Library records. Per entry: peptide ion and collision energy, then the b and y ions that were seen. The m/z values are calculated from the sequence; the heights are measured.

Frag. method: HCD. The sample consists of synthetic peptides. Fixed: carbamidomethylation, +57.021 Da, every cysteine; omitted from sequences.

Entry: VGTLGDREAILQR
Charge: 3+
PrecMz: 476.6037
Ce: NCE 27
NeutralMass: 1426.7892
productMz: [157.097,175.119,258.145,303.178,416.262,443.267,500.780,529.291,585.833,627.346,636.357,664.868]
RelativeIntensity: [6,2,5,1,5,5,3,51,32,1,39,100]
ann: ["b2","y1","b3","y2","y3","y7²⁺","y8²⁺","y9²⁺","y10²⁺","b12²⁺","y11²⁺","y12²⁺"]

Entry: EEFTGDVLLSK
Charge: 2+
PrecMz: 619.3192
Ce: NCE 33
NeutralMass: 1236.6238
productMz: [147.113,234.145,259.092,347.229,406.161,416.742,460.313,490.277,507.209,559.381,674.408,731.430,832.477,979.546,1108.589]
RelativeIntensity: [12,50,55,40,4,4,27,4,1,26,17,100,77,45,2]
ann: ["y1","y2","b2","y3","b3","y8²⁺","y4","y9²⁺","b4","y5","y6","y7","y8","y9","y10"]

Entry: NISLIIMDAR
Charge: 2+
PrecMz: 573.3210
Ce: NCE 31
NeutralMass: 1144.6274
productMz: [175.119,228.134,246.156,315.166,361.183,428.250,492.223,605.308,718.392,831.476,918.508]
RelativeIntensity: [12,43,44,20,3,6,10,45,65,25,100]
ann: ["y1","b2","y2","b3","y3","b4","y4","y5","y6","y7","y8"]